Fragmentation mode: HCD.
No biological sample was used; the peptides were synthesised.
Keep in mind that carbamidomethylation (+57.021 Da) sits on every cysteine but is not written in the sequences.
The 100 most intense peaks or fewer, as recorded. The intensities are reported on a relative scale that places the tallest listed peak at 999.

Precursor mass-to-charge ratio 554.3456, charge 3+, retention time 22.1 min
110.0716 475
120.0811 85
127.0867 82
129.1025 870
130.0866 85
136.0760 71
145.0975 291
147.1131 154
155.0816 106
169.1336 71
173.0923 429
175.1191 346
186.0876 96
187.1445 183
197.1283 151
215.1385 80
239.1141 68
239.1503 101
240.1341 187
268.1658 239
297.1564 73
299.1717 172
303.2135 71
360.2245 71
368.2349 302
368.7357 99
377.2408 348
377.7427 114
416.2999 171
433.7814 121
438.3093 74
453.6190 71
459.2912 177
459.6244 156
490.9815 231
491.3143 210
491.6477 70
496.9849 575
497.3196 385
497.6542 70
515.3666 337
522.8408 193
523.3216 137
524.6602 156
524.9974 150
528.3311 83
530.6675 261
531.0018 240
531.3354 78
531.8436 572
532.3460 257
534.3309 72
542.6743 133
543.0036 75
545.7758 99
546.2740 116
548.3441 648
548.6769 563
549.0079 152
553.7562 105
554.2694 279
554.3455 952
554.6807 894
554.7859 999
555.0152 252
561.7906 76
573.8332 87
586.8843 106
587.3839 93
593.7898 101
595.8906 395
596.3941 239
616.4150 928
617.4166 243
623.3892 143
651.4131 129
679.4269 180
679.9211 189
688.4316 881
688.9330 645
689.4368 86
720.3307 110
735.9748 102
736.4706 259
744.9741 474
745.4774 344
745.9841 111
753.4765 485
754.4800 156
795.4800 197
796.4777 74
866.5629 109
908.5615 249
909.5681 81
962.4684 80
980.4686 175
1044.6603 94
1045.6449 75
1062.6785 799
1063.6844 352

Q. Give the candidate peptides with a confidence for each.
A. ATLGQKPVIHTVLKR (99%)

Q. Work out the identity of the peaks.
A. 175.12: y1, 303.21: y2, 416.30: y3, 515.37: y4, 616.42: y5, 753.48: y6, 377.24: y6++, 866.56: y7, 433.78: y7++, 1062.68: y9, 531.84: y9++, 595.89: y10++, 688.43: y12++, 459.29: y12+++, 744.97: y13++, 496.98: y13+++, 530.67: y14+++, 173.09: b2, 795.48: b8, 908.56: b9, 573.83: b11++, 679.92: b13++, 368.23: y6-H2O++, 1044.66: y9-H2O, 1045.64: y9-NH3, 522.84: y9-H2O++, 586.88: y10-H2O++, 651.41: y11-NH3++, 679.43: y12-H2O++, 735.97: y13-H2O++, 736.47: y13-NH3++, 155.08: b2-H2O, 268.17: b3-H2O, 145.10: a2, 548.34: precursor-H2O+++, 554.35: precursor+++, 169.13: internal PV-CO, 186.09: internal GQ, 187.14: internal TL-CO, 197.13: internal PV, 215.14: internal TL, 239.11: internal HT, 299.17: internal LGQ, 438.31: internal KPVI, 110.07: Imm-H, 368.74: y6-H2O++ M+1, 377.74: y6++ M+1, 459.62: y12+++ M+1, 497.32: y13+++ M+1, 497.65: y13+++ M+2, 531.00: y14+++ M+1, 531.34: y14+++ M+2, 532.35: y9++ M+1, 548.68: precursor-H2O+++ M+1, 549.01: precursor-H2O+++ M+2, 554.68: precursor+++ M+1, 555.02: precursor+++ M+2, 587.38: y10-H2O++ M+1, 596.39: y10++ M+1, 617.42: y5 M+1, 688.93: y12++ M+1, 689.44: y12++ M+2, 745.48: y13++ M+1, 745.98: y13++ M+2, 754.48: y6 M+1, 796.48: b8 M+1, 909.57: b9 M+1, 1063.68: y9 M+1